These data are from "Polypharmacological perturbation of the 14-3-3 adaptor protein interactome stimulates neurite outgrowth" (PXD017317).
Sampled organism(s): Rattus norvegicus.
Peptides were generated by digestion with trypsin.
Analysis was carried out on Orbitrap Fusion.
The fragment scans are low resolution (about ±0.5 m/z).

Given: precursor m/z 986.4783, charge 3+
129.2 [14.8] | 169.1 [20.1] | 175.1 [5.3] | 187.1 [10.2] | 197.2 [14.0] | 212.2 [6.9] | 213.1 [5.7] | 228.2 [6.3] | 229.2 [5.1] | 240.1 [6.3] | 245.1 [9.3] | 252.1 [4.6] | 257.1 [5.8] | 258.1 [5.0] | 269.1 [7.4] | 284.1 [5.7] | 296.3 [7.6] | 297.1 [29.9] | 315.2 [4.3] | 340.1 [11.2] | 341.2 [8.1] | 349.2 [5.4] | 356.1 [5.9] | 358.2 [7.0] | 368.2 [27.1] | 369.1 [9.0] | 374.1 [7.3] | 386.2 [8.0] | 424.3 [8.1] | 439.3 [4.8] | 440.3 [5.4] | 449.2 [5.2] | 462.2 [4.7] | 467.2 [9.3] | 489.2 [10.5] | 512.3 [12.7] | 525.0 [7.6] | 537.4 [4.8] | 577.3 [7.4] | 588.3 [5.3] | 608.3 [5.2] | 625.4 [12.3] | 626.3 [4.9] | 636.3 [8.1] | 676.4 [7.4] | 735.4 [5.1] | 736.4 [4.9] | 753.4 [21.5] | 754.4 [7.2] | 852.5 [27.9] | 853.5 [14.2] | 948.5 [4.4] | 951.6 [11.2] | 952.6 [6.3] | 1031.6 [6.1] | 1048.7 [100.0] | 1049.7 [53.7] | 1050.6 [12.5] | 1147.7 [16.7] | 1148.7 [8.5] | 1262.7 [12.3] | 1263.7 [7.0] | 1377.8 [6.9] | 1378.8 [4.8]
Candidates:
- EGAGAVDEEDFIKAFDDVPVVQIYSSR at M+1 | 0.90
Protein match: Cytoplasmic linker associated protein 1 (Clasp1, F1LNQ9)
Location: 292-318
Protein's organism: Rattus norvegicus
Stretches of unproven order: E1-G2, A3-G4, V6-F15
Ions assigned:
129.2 [14.8] "unassigned" | 169.1 [20.1] "b2-H2O" | 175.1 [5.3] "y1" | 187.1 [10.2] "b2" | 197.2 [14.0] "unassigned" | 212.2 [6.9] "unassigned" | 213.1 [5.7] "unassigned" | 228.2 [6.3] "unassigned" | 229.2 [5.1] "unassigned" | 240.1 [6.3] "b3-H2O" | 245.1 [9.3] "y2-NH3" | 252.1 [4.6] "unassigned" | 257.1 [5.8] "unassigned" | 258.1 [5.0] "unassigned" | 269.1 [7.4] "unassigned" | 284.1 [5.7] "unassigned" | 296.3 [7.6] "unassigned" | 297.1 [29.9] "b4-H2O" | 315.2 [4.3] "b4" | 340.1 [11.2] "unassigned" | 341.2 [8.1] "unassigned" | 349.2 [5.4] "y3" | 356.1 [5.9] "unassigned" | 358.2 [7.0] "a5" | 368.2 [27.1] "b5-H2O" | 369.1 [9.0] "b5-H2O isotope" | 374.1 [7.3] "unassigned" | 386.2 [8.0] "b5" | 424.3 [8.1] "unassigned" | 439.3 [4.8] "unassigned" | 440.3 [5.4] "unassigned" | 449.2 [5.2] "unassigned" | 462.2 [4.7] "unassigned" | 467.2 [9.3] "b6-H2O" | 489.2 [10.5] "unassigned" | 512.3 [12.7] "y4" | 525.0 [7.6] "y9++" | 537.4 [4.8] "unassigned" | 577.3 [7.4] "unassigned" | 588.3 [5.3] "unassigned" | 608.3 [5.2] "unassigned" | 625.4 [12.3] "y5" | 626.3 [4.9] "y5 isotope" | 636.3 [8.1] "unassigned" | 676.4 [7.4] "unassigned" | 735.4 [5.1] "y6-H2O" | 736.4 [4.9] "unassigned" | 753.4 [21.5] "y6" | 754.4 [7.2] "y6 isotope" | 852.5 [27.9] "y7" | 853.5 [14.2] "y7 isotope" | 948.5 [4.4] "unassigned" | 951.6 [11.2] "y8" | 952.6 [6.3] "y8 isotope" | 1031.6 [6.1] "y9-NH3" | 1048.7 [100.0] "y9" | 1049.7 [53.7] "y9 isotope" | 1050.6 [12.5] "unassigned" | 1147.7 [16.7] "y10" | 1148.7 [8.5] "y10 isotope" | 1262.7 [12.3] "y11" | 1263.7 [7.0] "y11 isotope" | 1377.8 [6.9] "y12" | 1378.8 [4.8] "y12 isotope"